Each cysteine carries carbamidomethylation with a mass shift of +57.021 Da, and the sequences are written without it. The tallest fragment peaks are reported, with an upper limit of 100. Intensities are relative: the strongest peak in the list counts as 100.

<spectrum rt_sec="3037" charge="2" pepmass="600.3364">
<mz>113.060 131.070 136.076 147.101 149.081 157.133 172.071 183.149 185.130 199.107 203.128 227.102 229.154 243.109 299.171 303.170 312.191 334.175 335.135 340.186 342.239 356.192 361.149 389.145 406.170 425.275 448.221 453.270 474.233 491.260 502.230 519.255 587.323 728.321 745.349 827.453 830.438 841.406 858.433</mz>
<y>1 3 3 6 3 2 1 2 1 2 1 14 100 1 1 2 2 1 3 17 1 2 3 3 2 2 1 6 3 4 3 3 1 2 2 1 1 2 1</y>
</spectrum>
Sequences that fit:
1. LANGYPEIIPL (confident, 99%)
Modified residues: none; Intensity explained: 83%; Bond coverage: 7 of 10; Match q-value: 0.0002; Neutral mass: 1198.658 Da
Peak labels: y2 229.154; y3 342.239; b2 185.130; b3 299.171; b4 356.192; b5 519.255; b7 745.349; b8 858.433; b5-NH3 502.230; b7-NH3 728.321; b8-NH3 841.406; a2 157.133; a5 491.260; a8 830.438; internal NG 172.071; internal PE-CO 199.107; internal PE 227.102; internal ANG 243.109; internal NGY 335.135; internal PEI 340.186; internal ANGY 406.170; internal PEII 453.270; Y immonium 136.076

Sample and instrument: Digestion: trypsin. Instrument: Q Exactive HF, HCD.